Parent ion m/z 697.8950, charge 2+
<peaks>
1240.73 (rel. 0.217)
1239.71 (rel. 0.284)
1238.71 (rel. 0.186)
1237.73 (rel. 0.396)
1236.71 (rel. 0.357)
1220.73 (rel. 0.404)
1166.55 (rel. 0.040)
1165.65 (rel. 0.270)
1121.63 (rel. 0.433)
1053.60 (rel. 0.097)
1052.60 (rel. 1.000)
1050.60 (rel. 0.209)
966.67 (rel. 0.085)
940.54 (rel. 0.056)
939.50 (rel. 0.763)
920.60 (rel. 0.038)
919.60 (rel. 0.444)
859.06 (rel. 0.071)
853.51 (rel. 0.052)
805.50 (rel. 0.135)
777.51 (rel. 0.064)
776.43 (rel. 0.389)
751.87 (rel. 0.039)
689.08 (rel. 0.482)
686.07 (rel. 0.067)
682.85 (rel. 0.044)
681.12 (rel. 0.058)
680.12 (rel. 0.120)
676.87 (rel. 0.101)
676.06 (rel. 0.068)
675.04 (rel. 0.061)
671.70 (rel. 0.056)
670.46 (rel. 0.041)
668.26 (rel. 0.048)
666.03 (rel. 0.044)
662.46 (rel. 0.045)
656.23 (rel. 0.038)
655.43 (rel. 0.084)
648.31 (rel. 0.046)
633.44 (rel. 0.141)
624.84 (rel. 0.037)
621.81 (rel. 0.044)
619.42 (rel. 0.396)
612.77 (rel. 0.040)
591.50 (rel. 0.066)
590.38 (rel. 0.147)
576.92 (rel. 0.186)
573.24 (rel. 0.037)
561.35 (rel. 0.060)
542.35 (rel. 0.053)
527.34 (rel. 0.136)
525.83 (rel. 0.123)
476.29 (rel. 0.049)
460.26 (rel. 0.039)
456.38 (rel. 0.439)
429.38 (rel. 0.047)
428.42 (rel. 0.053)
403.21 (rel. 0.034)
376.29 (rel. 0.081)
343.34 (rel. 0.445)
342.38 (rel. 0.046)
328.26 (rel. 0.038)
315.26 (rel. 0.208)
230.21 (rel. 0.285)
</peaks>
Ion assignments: a1 (315.26); y3-NH3 (328.26); b1 (343.34); a2 (428.42); b2 (456.38); y4 (476.29); y5-NH3 (573.24); y5 (590.38); b3 (619.42); prec-H2O++ (689.08); y6 (776.43); b4 (805.50); b5 (919.60); b5 isotope (920.60); y7 (939.50); y7 isotope (940.54); b6 (1050.60); y8 (1052.60); y8 isotope (1053.60); b7 (1121.63); b8 (1220.73)
Peptide: [+229.1629]-LLYWNMAVR (99%)
Elemental formula: C63[13C]4H104N15[15N]O14S; Precursor error: +0.8 ppm; Explained intensity: 59%; Cleavages seen: 8 of 8; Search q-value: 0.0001; From protein: Fanconi anemia group D2 protein (FANCD2, Q9BXW9); Location: 1265-1273; Organism: Homo sapiens; Measured neutral mass: 1393.775 Da

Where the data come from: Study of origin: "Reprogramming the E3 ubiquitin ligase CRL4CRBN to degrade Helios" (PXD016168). The biological source of the sample is Homo sapiens. Conditions of this sample: run type: fraction series; strain: Jurkat; material: cells; health: T-cell acute lymphoblastic leukemia cell line; time: 4 hours; tmt channels: vehicle (DMSO) x3, ALV1 1 µM, ALV2 1 µM; fraction: 10. Peptides were produced with trypsin as the protease. The instrument in this experiment was Orbitrap Fusion Lumos; ions were fragmented by CID. The fragment scans are low resolution (about ±0.5 m/z).